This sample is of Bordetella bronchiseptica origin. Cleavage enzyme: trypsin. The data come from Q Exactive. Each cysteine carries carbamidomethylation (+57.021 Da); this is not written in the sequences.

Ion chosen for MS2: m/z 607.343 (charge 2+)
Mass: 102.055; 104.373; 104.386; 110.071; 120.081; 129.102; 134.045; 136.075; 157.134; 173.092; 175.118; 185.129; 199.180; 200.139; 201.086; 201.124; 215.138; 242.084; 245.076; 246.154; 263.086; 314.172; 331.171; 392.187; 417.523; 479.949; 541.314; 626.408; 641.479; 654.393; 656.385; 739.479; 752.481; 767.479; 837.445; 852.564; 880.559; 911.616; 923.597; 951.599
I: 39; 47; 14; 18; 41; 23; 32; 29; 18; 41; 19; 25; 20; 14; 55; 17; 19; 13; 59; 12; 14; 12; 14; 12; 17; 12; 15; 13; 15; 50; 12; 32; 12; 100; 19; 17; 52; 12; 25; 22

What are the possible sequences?
SSRPLLIIAED
Conf.: near certain
Runners-up: none

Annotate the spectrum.
immonium E at 102.055; y1 at 134.045; y2-H2O at 245.076; y2 at 263.086; internal IAE at 314.172; b3 at 331.171; b5 at 541.314; b6 at 654.393; a7 at 739.479; b7 at 767.479; a8 at 852.564; b8 at 880.559; a9 at 923.597; b9 at 951.599

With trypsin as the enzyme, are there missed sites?
Count: 0.

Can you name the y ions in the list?
y1 and y2.

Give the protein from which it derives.
Chaperonin GroEL (groEL, Q7WNS4), residues 243 to 253.